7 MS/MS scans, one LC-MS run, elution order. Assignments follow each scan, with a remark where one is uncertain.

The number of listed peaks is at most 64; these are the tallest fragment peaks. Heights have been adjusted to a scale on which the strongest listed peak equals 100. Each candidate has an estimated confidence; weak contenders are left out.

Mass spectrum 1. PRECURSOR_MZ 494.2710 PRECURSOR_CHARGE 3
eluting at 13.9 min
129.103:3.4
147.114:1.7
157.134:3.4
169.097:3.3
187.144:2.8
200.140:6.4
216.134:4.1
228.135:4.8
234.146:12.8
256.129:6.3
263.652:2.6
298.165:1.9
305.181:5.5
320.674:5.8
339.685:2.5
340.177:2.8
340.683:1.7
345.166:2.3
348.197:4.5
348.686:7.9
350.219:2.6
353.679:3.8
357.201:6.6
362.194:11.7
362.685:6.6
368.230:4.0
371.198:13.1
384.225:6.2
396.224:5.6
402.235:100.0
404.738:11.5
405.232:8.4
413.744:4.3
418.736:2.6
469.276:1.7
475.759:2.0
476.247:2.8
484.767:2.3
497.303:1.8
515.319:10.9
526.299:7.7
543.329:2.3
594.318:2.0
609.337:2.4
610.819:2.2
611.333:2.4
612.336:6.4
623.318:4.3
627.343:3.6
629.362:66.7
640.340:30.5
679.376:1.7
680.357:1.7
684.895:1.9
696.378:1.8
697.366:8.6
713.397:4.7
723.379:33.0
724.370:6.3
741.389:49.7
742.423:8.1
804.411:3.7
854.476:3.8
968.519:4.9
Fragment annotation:
- 147.114: y1+ +K
- 305.181: y3+ +TG
- 348.197: y6++ +SFR
- 627.343: y12++
- 228.135: b2+ +LN
- 384.225: b4+ +GV
- 497.303: b5+ +I
- 129.103: y1-H2O+
- 339.685: y6-NH3++
- 611.333: b6-NH3+
- 200.140: a2+
Proposed peptide: LNGVIMTGSFRTGK
Certainty: 90%
PTMs: none | Taxon: Akkermansia muciniphila | Order not shown by the fragments: L1-N2, G3-V4, M6-G8, S9-R11, T12-G13

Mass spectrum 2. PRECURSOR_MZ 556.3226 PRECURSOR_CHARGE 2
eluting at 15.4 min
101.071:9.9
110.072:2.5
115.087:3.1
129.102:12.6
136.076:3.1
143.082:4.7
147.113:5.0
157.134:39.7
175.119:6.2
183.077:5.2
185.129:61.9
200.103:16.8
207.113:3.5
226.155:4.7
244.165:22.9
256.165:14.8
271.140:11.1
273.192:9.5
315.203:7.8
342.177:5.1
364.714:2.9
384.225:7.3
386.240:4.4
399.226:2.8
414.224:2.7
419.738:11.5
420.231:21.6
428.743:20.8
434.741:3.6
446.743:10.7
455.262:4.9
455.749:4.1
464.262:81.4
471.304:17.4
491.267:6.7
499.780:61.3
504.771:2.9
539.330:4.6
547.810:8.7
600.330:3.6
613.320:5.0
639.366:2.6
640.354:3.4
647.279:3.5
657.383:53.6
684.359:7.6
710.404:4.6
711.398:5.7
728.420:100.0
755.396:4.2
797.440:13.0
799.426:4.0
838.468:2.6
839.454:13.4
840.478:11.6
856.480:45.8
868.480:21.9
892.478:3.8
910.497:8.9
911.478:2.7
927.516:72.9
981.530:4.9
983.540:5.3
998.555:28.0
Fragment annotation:
- 147.113: y1+ +K
- 244.165: y2+ +P
- 315.203: y3+ +A
- 471.304: y4+ +R
- 657.383: y5+ +W
- 728.420: y6+ +A
- 364.714: y6++
- 856.480: y7+ +Q
- 428.743: y7++
- 927.516: y8+ +A
- 464.262: y8++
- 998.555: y9+ +A
- 499.780: y9++
- 185.129: b2+ +LA
- 256.165: b3+ +A
- 384.225: b4+ +Q
- 455.262: b5+ +A
- 797.440: b7+ +WR
- 399.226: b7++
- 868.480: b8+ +A
- 434.741: b8++
- 129.102: y1-H2O+
- 226.155: y2-H2O+
- 640.354: y5-NH3+
- 711.398: y6-NH3+
- 839.454: y7-NH3+
- 420.231: y7-NH3++
- 910.497: y8-NH3+
- 455.749: y8-NH3++
- 981.530: y9-NH3+
- 491.267: y9-NH3++
- 157.134: a2+
- 840.478: a8+
- 547.810: precursor-NH3++
- 115.087: internal AA-CO
- 143.082: internal AA
- 200.103: internal AQ
- 271.140: internal AAQ
- 342.177: internal AAQA
- 414.224: internal AWR
- 101.071: Imm-Q
Proposed peptide: LAAQAWRAPK
Certainty: 99%
PTMs: none | Taxon: Akkermansia muciniphila | Order not shown by the fragments: none

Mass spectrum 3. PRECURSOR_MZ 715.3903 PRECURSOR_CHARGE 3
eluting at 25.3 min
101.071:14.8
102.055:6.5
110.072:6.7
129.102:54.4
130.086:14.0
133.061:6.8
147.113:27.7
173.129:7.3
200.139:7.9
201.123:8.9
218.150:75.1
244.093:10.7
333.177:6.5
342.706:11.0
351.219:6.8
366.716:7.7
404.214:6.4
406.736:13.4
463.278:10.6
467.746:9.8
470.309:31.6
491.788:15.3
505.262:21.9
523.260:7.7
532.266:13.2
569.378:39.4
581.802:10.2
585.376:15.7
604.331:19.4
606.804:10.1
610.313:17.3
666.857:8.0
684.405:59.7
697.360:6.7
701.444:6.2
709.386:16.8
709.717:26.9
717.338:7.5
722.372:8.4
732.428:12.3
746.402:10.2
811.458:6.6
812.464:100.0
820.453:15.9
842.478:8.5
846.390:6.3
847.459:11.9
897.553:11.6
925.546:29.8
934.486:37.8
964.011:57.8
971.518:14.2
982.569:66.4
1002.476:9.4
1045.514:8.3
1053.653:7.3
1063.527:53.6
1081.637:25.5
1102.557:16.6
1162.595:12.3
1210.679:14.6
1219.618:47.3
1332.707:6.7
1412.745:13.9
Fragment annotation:
- 147.113: y1+ +K
- 1219.618: y12+
- 610.313: y12++
- 1332.707: y13+ +L
- 666.857: y13++
- 684.405: b6+
- 342.706: b6++
- 812.464: b7+ +Q
- 406.736: b7++
- 925.546: b8+ +L
- 463.278: b8++
- 129.102: y1-H2O+
- 130.086: y1-NH3+
- 722.372: y14-NH3++
- 897.553: a8+
- 709.386: precursor-H2O+++
- 709.717: precursor-NH3+++
- 101.071: Imm-Q
- 102.055: Imm-E
Proposed peptide: TRALLEQLQDSGAEISIATK
Certainty: 55%
Alternative assignments: TRALLEQLQDSGAEISITAK [5%]
Two adjacent residues could be the other way round.
Probably co-isolated: SLQMEEQPVTLR (2+), giving b2+ 201.123, y5+ 585.376, y7+ 842.478, y8+ 971.518, y9+ 1102.557

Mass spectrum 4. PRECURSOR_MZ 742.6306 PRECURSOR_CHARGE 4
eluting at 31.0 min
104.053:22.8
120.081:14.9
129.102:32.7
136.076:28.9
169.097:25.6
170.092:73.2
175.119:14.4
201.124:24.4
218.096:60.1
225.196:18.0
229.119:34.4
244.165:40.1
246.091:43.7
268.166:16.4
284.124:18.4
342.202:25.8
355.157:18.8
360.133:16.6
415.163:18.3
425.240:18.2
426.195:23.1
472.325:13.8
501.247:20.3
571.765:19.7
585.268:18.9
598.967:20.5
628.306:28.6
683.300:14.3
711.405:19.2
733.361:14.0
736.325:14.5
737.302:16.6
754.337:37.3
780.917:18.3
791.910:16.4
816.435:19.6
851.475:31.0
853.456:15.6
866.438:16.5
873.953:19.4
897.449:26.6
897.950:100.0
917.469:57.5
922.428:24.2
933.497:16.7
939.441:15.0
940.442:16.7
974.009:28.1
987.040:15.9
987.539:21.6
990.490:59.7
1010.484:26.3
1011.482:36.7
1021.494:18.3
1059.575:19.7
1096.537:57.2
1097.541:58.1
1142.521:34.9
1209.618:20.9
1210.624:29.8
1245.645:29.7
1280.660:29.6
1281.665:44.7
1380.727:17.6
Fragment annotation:
- 244.165: y2+ +PK
- 711.405: y7+
- 1059.575: y10+ +GYK
- 1245.645: y12+ +GE
- 780.917: y15++ +TTI
- 816.435: y16++ +A
- 873.953: y17++ +D
- 917.469: y18++ +S
- 974.009: y19++ +I
- 426.195: b4+
- 683.300: b6+ +EQ
- 754.337: b7+ +A
- 922.428: b9+ +PA
- 1021.494: b10+ +V
- 129.102: y1-H2O+
- 736.325: b7-H2O+
- 737.302: b7-NH3+
- 268.166: internal PAV
- 136.076: Imm-Y
Proposed peptide: QAEPEQAPAVISDATTIGEGYKPAVAEPK
Certainty: 90%
PTMs: none | Taxon: Akkermansia muciniphila | Order not shown by the fragments: Q1-P4, E5-Q6, P8-A9, T15-I17, G18-E19, G20-K22, P23-E27, P28-K29
Probably co-isolated: NMGGAPDAMVAIGADHEDIAIR (3+), giving y1+ 175.119, b2+ 246.091, b4+ 360.133, y4+ 472.325, y7+ 853.456, y10+ 1096.537, y11+ 1209.618, y12+ 1280.660

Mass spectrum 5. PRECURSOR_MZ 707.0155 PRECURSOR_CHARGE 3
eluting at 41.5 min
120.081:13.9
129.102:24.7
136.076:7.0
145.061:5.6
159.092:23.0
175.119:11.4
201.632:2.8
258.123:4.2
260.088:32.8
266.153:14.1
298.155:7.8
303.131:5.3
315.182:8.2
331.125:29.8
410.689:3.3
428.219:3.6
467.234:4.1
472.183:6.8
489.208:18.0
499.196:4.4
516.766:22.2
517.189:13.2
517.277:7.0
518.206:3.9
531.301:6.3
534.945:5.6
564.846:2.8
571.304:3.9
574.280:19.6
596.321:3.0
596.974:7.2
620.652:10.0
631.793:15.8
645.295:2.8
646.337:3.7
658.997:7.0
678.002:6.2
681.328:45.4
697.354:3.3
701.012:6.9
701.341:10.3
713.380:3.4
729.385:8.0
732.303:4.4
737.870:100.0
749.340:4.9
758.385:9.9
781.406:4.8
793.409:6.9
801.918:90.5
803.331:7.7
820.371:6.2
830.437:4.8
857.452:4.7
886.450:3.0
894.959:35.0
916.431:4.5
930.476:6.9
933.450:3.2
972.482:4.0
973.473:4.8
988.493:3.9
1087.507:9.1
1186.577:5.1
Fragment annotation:
- 175.119: y1+ +R
- 201.632: y3++ +AR
- 531.301: y4+ +E
- 266.153: y4++
- 749.340: y6+ +CD
- 820.371: y7+ +A
- 410.689: y7++
- 933.450: y8+ +L
- 467.234: y8++
- 516.766: y9++ +V
- 574.280: y10++ +D
- 631.793: y11++ +D
- 681.328: y12++ +V
- 737.870: y13++ +L
- 801.918: y14++ +K
- 894.959: y15++ +W
- 930.476: y16++ +A
- 620.652: y16+++
- 658.997: y17+++ +D
- 678.002: y18+++ +G
- 145.061: b2+ +SG
- 260.088: b3+ +D
- 331.125: b4+ +A
- 645.295: b6+ +WK
- 758.385: b7+ +L
- 857.452: b8+ +V
- 972.482: b9+ +D
- 1087.507: b10+ +D
- 1186.577: b11+ +V
- 732.303: y6-NH3+
- 916.431: y8-NH3+
- 793.409: y14-NH3++
- 886.450: y15-NH3++
- 499.196: b5-H2O+
- 303.131: a4+
- 701.012: precursor-H2O+++
- 701.341: precursor-NH3+++
- 258.123: internal AW
- 315.182: internal WK
- 159.092: Imm-W
Proposed peptide: SGDAWKLVDDVLACDEARR
Certainty: 99%
PTMs: none | Taxon: Akkermansia muciniphila | Order not shown by the fragments: C14-D15, A17-R18

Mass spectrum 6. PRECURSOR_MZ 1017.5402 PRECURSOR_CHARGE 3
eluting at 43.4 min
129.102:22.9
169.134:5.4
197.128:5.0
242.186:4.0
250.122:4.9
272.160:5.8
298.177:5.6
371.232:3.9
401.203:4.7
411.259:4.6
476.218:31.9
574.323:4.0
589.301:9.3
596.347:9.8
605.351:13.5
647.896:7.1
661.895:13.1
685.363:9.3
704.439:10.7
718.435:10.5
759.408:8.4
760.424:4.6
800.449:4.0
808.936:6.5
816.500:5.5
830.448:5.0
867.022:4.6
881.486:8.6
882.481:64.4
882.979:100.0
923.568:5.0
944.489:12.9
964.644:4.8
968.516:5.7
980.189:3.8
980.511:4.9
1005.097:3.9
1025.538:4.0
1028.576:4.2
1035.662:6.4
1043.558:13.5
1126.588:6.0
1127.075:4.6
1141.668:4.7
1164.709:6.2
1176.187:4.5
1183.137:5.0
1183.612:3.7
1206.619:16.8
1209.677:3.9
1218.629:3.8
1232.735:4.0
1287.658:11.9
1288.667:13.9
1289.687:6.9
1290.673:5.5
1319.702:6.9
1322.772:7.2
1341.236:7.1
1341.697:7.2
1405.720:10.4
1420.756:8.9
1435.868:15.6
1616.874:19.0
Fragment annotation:
- 882.481: y16++
- 242.186: b2+ +IK
- 371.232: b3+ +E
- 800.449: b8+
- 1287.658: b13+
- 882.979: y16++ iso1
- 1288.667: b13+ iso1
Proposed peptide: IKETGSALCVGLDPRPGMDDLEAIPALLR
Certainty: 60%

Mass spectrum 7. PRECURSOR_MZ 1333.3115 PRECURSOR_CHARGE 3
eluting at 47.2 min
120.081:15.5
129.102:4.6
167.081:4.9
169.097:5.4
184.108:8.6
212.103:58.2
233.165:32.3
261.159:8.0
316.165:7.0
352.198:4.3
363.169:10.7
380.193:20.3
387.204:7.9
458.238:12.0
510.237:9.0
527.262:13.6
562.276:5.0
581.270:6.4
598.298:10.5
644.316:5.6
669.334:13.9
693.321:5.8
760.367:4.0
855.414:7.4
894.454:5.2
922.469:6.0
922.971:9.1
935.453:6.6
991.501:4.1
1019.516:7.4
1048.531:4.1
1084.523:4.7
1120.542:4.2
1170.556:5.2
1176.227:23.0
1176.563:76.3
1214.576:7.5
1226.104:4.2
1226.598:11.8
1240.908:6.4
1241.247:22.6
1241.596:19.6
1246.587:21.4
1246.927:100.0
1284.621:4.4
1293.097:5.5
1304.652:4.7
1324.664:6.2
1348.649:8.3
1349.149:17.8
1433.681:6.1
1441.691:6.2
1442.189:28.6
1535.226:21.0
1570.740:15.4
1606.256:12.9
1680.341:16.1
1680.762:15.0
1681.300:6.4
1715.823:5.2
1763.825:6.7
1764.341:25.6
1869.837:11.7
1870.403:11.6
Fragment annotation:
- 562.276: y5+
- 693.321: y6+ +M
- 1433.681: y12+
- 894.454: y16++
- 922.971: y17++ +G
- 991.501: y18++ +H
- 1084.523: y20++ +EG
- 1226.598: y23++ +GNL
- 1349.149: y25++ +NM
- 1442.189: y26++ +W
- 1535.226: y27++ +W
- 1570.740: y28++ +A
- 1606.256: y29++ +A
- 1763.825: y32++ +PAF
- 1246.587: y34+++ +PN
- 261.159: b2+ +FI
- 644.316: y11-H2O++
- 1284.621: b11-NH3+
- 233.165: a2+
- 212.103: internal GGP
- 316.165: internal PAF
- 380.193: internal PNPA
- 387.204: internal PAFA
- 458.238: internal PAFAA
- 527.262: internal PNPAF
- 598.298: internal PNPAFA
- 120.081: Imm-F
- 1764.341: y32++ iso1
Proposed peptide: FIPNPAFAAWWNMGNLEGHGGPLSQQQIDKMAQMGR
Certainty: 90%
PTMs: none | Taxon: Akkermansia muciniphila | Order not shown by the fragments: F1-I2, P3-N4, P5-F7, N12-M13, G14-L16, E17-G18, G21-S24, Q25-K30, A32-R36

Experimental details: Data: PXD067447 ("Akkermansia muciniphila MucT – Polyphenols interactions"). Sample: Akkermansia muciniphila ATCC BAA-835. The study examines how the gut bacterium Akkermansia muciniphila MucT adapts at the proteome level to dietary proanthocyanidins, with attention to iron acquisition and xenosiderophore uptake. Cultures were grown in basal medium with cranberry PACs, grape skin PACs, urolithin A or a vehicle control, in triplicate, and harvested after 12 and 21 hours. The digestion used trypsin. For these measurements the instrument was Orbitrap Exploris 480 and fragmentation was done by HCD.